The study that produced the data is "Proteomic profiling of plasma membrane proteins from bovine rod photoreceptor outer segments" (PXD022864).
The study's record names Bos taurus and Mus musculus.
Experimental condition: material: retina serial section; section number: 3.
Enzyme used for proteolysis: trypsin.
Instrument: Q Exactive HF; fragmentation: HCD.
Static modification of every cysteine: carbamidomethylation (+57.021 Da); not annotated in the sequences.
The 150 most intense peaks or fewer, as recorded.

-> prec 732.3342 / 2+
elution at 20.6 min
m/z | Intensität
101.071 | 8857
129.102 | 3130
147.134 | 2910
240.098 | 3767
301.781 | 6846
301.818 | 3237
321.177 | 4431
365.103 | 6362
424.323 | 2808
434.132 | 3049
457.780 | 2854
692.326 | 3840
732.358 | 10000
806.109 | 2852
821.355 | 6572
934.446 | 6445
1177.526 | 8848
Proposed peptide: ASQGGELEQNESSK (prob. 0.90)
Theoretical neutral mass: 1462.6536 Da; Matched intensity: 49%; Precursor neutral mass: 1462.654 Da; Order not fixed by the main ion series: A1-Q3, G4-E6, Q9-E11, S12-K14
Peaks accounted for:
- immonium Q, 101.071
- y1-H2O, 129.102
- y3, 321.177
- y6, 692.326
- y7, 821.355
- y8, 934.446
- y11, 1177.526